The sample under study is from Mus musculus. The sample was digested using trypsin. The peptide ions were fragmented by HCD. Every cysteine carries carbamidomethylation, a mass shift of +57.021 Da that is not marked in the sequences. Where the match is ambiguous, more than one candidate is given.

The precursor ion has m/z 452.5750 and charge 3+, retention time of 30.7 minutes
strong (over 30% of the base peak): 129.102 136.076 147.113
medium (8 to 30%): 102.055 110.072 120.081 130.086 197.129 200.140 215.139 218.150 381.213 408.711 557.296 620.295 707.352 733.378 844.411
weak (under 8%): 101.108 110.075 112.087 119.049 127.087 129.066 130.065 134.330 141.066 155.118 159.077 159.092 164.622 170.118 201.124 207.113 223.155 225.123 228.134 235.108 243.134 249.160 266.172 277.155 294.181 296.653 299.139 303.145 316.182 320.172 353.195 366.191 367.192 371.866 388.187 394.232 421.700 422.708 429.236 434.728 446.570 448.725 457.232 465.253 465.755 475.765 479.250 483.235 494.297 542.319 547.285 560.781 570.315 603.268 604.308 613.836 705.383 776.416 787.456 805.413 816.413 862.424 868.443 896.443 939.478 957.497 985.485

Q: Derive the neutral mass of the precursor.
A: Using (m/z − 1.00728) × 3, the mass is 1354.703 Da.

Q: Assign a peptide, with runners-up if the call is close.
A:
* ELYYRHIYAK | very strong, 99%

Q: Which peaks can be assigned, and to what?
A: 147.11: y1, 218.15: y2, 381.21: y3, 494.30: y4, 316.18: y5^2, 787.46: y6, 394.23: y6^2, 475.77: y7^2, 557.30: y8^2, 371.87: y8^3, 613.84: y9^2, 243.13: b2, 862.42: b6, 129.10: y1-H2O, 130.09: y1-NH3, 200.14: y2-H2O, 201.12: y2-NH3, 225.12: b2-H2O, 388.19: b3-H2O, 707.35: b5-H2O, 844.41: b6-H2O, 422.71: b6-H2O^2, 957.50: b7-H2O, 479.25: b7-H2O^2, 560.78: b8-H2O^2, 102.06: a1, 215.14: a2, 446.57: precursor-H2O^3, 207.11: int(YA-CO), 235.11: int(YA), 249.16: int(LY-CO), 277.16: int(LY), 320.17: int(YR), 457.23: int(YRH), 483.24: int(YYR), 570.32: int(YRHI), 620.30: int(YYRH), 101.11: imm(K), 110.07: imm(H), 112.09: imm(R-NH3), 136.08: imm(Y)